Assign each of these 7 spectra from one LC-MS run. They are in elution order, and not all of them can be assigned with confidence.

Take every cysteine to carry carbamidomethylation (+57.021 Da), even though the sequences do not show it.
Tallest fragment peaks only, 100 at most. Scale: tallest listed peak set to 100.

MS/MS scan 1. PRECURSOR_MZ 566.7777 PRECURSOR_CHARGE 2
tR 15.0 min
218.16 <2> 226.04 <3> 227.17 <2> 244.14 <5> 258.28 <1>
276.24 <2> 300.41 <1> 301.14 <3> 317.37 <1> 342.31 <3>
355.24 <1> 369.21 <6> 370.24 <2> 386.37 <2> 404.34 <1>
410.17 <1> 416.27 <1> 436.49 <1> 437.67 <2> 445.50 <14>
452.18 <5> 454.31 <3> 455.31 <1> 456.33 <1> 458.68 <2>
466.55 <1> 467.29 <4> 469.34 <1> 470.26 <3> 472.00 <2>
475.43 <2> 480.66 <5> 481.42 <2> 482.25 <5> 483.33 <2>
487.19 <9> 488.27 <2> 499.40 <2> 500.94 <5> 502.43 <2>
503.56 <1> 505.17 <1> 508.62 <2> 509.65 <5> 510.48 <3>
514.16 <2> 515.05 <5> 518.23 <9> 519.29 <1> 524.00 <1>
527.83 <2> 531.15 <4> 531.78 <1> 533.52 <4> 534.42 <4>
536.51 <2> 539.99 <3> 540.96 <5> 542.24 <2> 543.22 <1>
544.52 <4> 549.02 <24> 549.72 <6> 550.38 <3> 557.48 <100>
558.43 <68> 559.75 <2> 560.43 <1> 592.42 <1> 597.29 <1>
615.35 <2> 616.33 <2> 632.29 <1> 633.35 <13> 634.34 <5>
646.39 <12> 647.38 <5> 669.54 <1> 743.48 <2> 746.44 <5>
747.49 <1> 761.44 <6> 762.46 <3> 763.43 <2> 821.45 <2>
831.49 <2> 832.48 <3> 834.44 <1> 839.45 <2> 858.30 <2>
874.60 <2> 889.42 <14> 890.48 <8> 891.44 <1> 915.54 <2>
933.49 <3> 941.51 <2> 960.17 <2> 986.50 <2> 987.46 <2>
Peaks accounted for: y5 = 646.39; y6 +D = 761.44; y7 +A = 832.48; y8 +G = 889.42; y8(2+) = 445.50; b2 +NE = 244.14; b3 +G = 301.14; b5 +AD = 487.19; b8 +GQW = 858.30; b2-18 = 226.04; b5-17 = 470.26; p-18(2+) = 557.48; b5 isotope = 488.27; y5 isotope = 647.38; y6 isotope = 762.46; y8 isotope = 890.48
Possible sequences:
1. NEGADGQWKK, high, 98%
Residues whose order the peaks leave open: N1-E2, G6-W8

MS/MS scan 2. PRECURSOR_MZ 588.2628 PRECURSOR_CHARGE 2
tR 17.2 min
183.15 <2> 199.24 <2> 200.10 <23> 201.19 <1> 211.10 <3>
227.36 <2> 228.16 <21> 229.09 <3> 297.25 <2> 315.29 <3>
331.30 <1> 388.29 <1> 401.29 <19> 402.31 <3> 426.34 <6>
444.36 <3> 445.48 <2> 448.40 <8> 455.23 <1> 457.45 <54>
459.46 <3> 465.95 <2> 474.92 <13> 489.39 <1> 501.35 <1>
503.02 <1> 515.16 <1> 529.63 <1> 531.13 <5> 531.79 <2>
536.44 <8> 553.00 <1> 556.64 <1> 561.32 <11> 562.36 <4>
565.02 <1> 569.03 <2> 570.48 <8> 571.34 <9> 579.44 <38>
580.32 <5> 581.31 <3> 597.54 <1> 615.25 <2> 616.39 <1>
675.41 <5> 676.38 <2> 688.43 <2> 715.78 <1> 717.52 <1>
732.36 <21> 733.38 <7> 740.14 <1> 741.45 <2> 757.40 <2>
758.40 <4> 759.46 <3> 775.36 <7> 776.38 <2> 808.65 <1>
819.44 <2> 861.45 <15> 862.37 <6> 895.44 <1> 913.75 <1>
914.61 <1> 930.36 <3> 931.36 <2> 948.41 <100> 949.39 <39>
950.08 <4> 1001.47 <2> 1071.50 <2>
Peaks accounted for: y3 +PER = 401.29; y4 +C = 561.32; y5 +N = 675.41; y6 +G = 732.36; y7 +E = 861.45; y8 +S = 948.41; y8(2+) = 474.92; b2 +NI = 228.16; b3 +S = 315.29; b4 +E = 444.36; b6 +GN = 615.25; b7 +C = 775.36; b9 +PE = 1001.47; y8-18 = 930.36; b2-17 = 211.10; b4-18 = 426.34; b7-18 = 757.40; b7-17 = 758.40; a2 = 200.10; p-18(2+) = 579.44; y3 isotope = 402.31; y4 isotope = 562.36; y5 isotope = 676.38; y6 isotope = 733.38; b7-17 isotope = 759.46; b7 isotope = 776.38; y7 isotope = 862.37; y8-18 isotope = 931.36; y8 isotope = 949.39
Possible sequences:
1. NISEGNCPER, high, 99%
Residues whose order the peaks leave open: N1-I2, P8-E9

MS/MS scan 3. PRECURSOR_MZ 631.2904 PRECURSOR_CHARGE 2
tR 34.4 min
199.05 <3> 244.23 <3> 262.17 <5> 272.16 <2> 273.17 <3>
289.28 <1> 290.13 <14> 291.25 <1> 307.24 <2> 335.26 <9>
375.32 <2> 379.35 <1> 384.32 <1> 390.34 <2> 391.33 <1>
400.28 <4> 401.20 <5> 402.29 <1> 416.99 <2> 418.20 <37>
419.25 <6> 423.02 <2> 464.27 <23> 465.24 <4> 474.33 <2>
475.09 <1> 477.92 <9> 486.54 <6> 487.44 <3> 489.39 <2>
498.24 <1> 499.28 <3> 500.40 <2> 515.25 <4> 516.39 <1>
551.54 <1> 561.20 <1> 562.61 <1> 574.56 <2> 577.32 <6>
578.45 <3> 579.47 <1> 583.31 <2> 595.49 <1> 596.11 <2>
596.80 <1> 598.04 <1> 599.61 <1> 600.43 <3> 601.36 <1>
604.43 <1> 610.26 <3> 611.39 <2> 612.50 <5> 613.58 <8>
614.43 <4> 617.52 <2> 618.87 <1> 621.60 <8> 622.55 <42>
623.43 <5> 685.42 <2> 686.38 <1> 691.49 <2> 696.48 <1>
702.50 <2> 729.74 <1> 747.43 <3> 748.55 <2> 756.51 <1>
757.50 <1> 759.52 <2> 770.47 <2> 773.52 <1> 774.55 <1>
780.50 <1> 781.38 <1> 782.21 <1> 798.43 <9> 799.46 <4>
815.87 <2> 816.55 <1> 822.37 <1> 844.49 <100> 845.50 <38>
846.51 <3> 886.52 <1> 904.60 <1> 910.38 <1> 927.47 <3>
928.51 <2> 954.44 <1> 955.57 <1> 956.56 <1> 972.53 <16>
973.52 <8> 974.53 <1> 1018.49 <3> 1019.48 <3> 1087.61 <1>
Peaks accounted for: y2 +CR = 335.26; y3 +E = 464.27; y4 +L = 577.32; y6 +LG = 747.43; y7 +P = 844.49; y8 +Q = 972.53; b2 +CE = 290.13; b3 +Q = 418.20; b4 +P = 515.25; b6 +LG = 685.42; b7 +L = 798.43; b8 +E = 927.47; y8-18(2+) = 477.92; b2-18 = 272.16; b3-18 = 400.28; b3-17 = 401.20; b5-18 = 610.26; a2 = 262.17; p-18(2+) = 622.55; b3-17 isotope = 402.29; b3 isotope = 419.25; y3 isotope = 465.24; b4 isotope = 516.39; y4 isotope = 578.45; b6 isotope = 686.38; y6 isotope = 748.55; b7 isotope = 799.46; y7 isotope = 845.50; b8 isotope = 928.51; y8 isotope = 973.52
Possible sequences:
1. CEQPLGLECR, high, 99%
Residues whose order the peaks leave open: C1-E2, L5-G6, C9-R10

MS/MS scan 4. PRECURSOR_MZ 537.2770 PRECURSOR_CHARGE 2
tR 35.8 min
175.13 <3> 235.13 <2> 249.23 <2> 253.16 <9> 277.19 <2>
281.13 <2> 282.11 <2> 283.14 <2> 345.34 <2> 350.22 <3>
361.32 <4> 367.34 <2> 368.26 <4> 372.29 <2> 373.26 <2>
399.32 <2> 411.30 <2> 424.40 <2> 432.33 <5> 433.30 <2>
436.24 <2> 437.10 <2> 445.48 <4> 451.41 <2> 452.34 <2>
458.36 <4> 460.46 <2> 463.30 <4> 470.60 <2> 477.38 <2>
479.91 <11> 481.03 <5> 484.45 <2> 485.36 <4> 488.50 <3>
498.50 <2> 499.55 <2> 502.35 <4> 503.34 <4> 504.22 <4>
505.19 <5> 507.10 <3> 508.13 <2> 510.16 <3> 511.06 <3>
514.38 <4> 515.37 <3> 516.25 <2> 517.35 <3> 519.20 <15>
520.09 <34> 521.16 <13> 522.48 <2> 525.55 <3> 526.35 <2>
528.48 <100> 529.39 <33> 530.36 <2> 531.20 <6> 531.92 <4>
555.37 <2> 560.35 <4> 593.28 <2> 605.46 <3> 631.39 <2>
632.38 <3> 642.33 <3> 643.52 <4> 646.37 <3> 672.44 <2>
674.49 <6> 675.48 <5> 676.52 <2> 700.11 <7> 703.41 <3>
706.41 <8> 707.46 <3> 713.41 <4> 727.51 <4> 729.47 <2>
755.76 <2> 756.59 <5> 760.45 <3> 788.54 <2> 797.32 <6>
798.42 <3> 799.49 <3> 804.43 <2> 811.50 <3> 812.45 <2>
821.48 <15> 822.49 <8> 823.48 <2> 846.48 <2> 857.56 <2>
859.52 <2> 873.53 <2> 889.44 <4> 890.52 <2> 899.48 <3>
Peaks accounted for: y1 +R = 175.13; y3 +AV = 345.34; y4 +L = 458.36; y5 +F = 605.46; y6 +T = 706.41; y7 +D = 821.48; y8(2+) +H = 479.91; b2 +DH = 253.16; b3 +D = 368.26; b8 = 899.48; b3-18 = 350.22; p-18(2+) = 528.48; y6 isotope = 707.46; y7 isotope = 822.49
Possible sequences:
1. DHDTFLAVR, fairly high, 85%
Residues whose order the peaks leave open: A7-V8

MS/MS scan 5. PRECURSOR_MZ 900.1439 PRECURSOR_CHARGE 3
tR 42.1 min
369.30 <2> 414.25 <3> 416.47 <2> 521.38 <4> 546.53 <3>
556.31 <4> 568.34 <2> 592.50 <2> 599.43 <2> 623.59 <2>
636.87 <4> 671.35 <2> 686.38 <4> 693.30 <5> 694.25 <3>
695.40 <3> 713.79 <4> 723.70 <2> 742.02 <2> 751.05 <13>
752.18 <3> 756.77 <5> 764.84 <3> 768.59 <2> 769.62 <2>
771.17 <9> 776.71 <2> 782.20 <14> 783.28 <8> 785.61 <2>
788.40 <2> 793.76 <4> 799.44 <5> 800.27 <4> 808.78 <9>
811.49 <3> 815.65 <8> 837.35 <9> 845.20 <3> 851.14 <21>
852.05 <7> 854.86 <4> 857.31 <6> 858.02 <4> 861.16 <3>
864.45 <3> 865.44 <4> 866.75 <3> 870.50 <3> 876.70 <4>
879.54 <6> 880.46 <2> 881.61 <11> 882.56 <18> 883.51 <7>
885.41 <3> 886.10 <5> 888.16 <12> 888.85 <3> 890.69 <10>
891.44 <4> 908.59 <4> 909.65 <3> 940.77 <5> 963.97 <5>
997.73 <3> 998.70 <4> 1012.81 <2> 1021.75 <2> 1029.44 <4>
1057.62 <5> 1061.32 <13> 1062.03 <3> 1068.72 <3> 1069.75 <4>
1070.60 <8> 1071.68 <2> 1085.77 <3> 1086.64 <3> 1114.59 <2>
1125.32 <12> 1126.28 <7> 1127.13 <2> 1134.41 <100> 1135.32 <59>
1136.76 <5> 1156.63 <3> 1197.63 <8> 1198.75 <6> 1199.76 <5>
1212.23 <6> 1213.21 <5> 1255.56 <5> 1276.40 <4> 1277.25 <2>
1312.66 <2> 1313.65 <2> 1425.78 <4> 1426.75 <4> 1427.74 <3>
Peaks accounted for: y7 = 811.49; y8 +P = 908.59; y10 +EC = 1197.63; y11 +D = 1312.66; y12 +L = 1425.78; y13(2+) +H = 782.20; y19(2+) = 1134.41; y21(3+) +NK = 837.35; b8 = 885.41; b9 +I = 998.70; b13(2+) = 751.05; b20(3+) = 771.17; b21(3+) +L = 808.78; y8-18 = 890.69; y19-18(2+) = 1125.32; y8 isotope = 909.65; y10 isotope = 1198.75
Possible sequences:
1. TSNKPLMIIHHLDECPHSQALKK with an M+1 precursor, medium, 65%
2. TSNKPLMIIHHLDECPHSQ(deam)ALKK, very low, 5%
Either deamidation, or the instrument picked a heavier isotope.

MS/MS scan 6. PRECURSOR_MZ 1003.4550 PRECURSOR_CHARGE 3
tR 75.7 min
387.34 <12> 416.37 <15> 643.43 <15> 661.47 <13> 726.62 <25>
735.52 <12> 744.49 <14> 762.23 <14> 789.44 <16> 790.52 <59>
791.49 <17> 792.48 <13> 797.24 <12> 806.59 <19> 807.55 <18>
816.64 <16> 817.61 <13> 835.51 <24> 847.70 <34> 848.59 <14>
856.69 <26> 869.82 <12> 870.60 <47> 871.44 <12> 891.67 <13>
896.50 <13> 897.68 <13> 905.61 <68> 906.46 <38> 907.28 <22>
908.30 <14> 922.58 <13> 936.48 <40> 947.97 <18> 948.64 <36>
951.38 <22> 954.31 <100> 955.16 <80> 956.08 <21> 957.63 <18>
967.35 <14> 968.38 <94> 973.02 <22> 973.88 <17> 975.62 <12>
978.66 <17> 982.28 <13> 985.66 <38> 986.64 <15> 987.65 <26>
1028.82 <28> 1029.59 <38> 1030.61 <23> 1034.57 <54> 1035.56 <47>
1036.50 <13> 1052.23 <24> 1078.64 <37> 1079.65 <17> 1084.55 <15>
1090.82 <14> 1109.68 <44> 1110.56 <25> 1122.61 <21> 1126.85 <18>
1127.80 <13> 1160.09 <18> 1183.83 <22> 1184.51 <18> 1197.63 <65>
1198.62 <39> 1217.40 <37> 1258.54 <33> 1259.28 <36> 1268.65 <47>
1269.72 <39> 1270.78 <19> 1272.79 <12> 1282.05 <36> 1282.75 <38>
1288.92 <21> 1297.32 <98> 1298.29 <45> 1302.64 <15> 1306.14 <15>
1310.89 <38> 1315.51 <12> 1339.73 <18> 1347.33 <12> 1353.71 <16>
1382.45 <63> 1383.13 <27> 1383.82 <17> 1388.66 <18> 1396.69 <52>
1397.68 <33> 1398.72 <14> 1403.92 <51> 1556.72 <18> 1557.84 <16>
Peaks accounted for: y3 +QLR = 416.37; y5 +NI = 643.43; y6 +F = 790.52; y7 +D = 905.61; y8 +E = 1034.57; y9 +Y = 1197.63; y10 +A = 1268.65; y11 +A = 1339.73; y12 +G = 1396.69; y13 +C = 1556.72; y14(2+) +H = 847.70; y18(2+) = 1078.64; y19(2+) +Y = 1160.09; y20(2+) +N(deam) = 1217.40; y23(2+) +GLC = 1382.45; b11 = 1315.51; b14(2+) +HCG = 835.51; b20(2+) = 1183.83; b22(2+) +NI = 1297.32; y6 isotope = 791.49; y9 isotope = 1198.62; y10 isotope = 1269.72; y12 isotope = 1397.68; y13 isotope = 1557.84
Possible sequences:
1. FPGLCN(deam)YVFSEHCGAAYEDFNIQLR, medium, 75%

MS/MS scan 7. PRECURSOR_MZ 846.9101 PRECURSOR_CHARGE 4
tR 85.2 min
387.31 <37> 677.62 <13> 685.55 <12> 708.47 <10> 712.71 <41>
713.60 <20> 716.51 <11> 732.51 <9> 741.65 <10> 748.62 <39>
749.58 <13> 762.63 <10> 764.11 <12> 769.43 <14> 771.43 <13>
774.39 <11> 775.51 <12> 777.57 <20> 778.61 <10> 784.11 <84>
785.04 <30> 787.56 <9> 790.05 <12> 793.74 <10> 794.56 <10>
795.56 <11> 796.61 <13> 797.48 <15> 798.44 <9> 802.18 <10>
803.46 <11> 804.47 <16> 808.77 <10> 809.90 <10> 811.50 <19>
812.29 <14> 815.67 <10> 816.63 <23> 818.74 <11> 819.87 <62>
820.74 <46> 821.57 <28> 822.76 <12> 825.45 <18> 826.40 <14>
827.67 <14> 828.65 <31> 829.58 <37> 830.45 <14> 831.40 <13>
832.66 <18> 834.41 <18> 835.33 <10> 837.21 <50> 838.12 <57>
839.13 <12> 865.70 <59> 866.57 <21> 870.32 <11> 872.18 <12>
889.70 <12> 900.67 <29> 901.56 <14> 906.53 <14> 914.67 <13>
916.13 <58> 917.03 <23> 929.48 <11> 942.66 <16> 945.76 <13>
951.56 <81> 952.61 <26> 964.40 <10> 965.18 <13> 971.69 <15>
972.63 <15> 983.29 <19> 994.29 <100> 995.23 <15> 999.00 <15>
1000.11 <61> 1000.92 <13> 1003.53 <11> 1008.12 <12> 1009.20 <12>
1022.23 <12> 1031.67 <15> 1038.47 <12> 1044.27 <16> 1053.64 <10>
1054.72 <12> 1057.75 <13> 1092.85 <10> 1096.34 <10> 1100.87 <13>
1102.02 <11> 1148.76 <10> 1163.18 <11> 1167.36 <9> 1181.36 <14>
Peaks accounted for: y6 = 795.56; y14(2+) = 748.62; y15(2+) +A = 784.11; y16(2+) +Y = 865.70; y17(2+) +T = 916.13; y18(2+) +A = 951.56; y22(2+) = 1181.36; b3 +CLL = 387.31; b16(2+) = 828.65; b18(2+) +YA = 945.76
Possible sequences:
1. CLLPGQ(deam)SGPLCDALATYAAACQAAGATVHPWR, low, 60%
2. CLLPGQSGPLCDALATYAAACQAAGATVHPWR with an M+1 precursor, very low, 20%

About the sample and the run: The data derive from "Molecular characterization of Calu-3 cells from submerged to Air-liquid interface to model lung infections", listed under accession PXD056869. Sample source (organism): Homo sapiens. Calu-3 lung epithelial cells were grown submerged (non-polarized) or at air-liquid interface (polarized) and profiled by label-free proteomics. The study asks which pathways differ between the two culture conditions and how polarization affects SARS-CoV-2 susceptibility. Cells lysed in 8 M urea, sonicated, reduced with DTT, alkylated with IAA, trypsin digested, C18 desalted. EASY-Spray C18 50 cm nLC1000, 80 min gradient, Orbitrap Velos, CID top 20 DDA. The sample: strain: Calu-3; material: lung epithelial cells. Protease: trypsin. Instrument: LTQ Orbitrap Velos, CID. MS2 resolution: low (0.5 m/z tolerance).